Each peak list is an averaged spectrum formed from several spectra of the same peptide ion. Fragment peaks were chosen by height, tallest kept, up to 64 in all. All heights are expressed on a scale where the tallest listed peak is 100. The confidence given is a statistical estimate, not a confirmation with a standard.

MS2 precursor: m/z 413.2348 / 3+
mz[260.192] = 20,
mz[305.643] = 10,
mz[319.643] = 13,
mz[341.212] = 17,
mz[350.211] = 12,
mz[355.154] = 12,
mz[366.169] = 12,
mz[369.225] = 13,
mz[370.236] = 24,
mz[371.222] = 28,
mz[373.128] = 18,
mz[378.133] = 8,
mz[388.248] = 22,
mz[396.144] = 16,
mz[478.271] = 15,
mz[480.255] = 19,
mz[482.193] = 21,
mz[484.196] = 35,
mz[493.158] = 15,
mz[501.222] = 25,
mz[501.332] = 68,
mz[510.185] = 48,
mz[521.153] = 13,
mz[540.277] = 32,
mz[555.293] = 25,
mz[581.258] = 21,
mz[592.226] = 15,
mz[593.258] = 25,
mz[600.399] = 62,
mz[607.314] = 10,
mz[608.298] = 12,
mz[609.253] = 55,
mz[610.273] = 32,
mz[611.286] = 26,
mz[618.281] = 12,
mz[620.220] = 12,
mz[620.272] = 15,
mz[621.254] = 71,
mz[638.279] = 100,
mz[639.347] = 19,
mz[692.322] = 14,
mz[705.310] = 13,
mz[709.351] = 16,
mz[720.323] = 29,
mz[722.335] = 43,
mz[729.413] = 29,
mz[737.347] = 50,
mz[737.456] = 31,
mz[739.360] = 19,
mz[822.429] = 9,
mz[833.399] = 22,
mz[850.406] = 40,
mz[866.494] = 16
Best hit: KNEEHVIQIK
Estimated probability: 99%
Matched intensity: 61% | Stretches of unproven order: N2-E3, I9-K10
Explained peaks: 260.192: y2 +IK, 388.248: y3 +Q, 501.332: y4 +I, 600.399: y5 +V, 737.456: y6 +H, 866.494: y7 +E, 555.293: y9^2+ +NE, 501.222: b4, 638.279: b5 +H, 319.643: b5^2+, 737.347: b6 +V, 370.236: y3-18, 371.222: y3-17, 355.154: b3-17, 484.196: b4-17, 620.272: b5-18, 621.254: b5-17, 720.323: b6-17, 833.399: b7-17, 709.351: a6, 341.212: internal VIQ, 350.211: internal HVI, 366.169: internal EHV, 373.128: internal NEE, 378.133: internal EEH-18, 396.144: internal EEH, 478.271: internal HVIQ, 510.185: internal NEEH

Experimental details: Taxon: Zea mays. Fragmentation by CID.